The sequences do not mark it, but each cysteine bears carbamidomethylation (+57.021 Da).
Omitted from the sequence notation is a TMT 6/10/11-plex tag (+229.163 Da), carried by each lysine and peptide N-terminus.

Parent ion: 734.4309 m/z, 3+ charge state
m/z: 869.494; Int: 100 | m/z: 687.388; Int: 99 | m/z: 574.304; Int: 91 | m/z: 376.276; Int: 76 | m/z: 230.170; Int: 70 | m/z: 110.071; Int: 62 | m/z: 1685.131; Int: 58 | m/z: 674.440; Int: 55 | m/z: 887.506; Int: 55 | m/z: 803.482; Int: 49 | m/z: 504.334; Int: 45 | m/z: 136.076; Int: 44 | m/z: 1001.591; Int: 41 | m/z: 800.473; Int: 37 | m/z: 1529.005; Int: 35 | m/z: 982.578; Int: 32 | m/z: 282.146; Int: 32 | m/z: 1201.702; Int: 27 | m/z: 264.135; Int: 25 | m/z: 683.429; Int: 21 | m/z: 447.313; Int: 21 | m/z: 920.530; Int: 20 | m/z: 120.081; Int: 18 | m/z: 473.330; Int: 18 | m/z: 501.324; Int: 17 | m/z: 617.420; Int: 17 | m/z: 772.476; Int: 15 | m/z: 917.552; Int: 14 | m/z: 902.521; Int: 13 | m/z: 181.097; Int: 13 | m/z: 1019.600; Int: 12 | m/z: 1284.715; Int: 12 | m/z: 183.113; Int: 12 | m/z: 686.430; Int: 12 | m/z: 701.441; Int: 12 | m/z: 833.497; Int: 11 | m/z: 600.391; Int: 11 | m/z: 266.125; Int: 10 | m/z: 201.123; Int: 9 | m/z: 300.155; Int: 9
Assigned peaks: 376.276 y1 | 504.334 y2 | 617.420 y3 | 674.440 y4 | 803.482 y5 | 1201.702 y9 | 574.304 b4 | 687.388 b5 | 800.473 b6 | 887.506 b7 | 600.391 y3-NH3 | 869.494 b7-H2O | 982.578 b8-H2O | 772.476 a6 | 183.113 int IS-H2O | 201.123 int IS | 300.155 int ADL | 230.170 tag ion
Assignment: SAADLISLPTTVEGLQK
Est. probability: 99%
Modified residues: only the fixed ones; Mass error: -0.5 ppm; Intensity explained: 61%; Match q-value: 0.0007; From protein: EF-hand calcium-binding domain-containing protein 14 (EFCAB14, O75071); Residues: 177-193; Protein's organism: Homo sapiens; Measured neutral mass: 2200.271 Da; Order taken from the database: S1-D4, P9-V12

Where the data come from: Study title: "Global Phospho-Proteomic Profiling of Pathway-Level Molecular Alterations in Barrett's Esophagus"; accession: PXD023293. Organism(s): Homo sapiens. Experimental condition: material: esophageal biopsy; multiplexed: Barrett's esophagus, paired adjacent normal and non-Barrett's control biopsies. Proteins were proteolysed with trypsin. The data come from Q Exactive HF-X. Where isotope peaks gave a fragment's charge, it was converted to its singly charged m/z.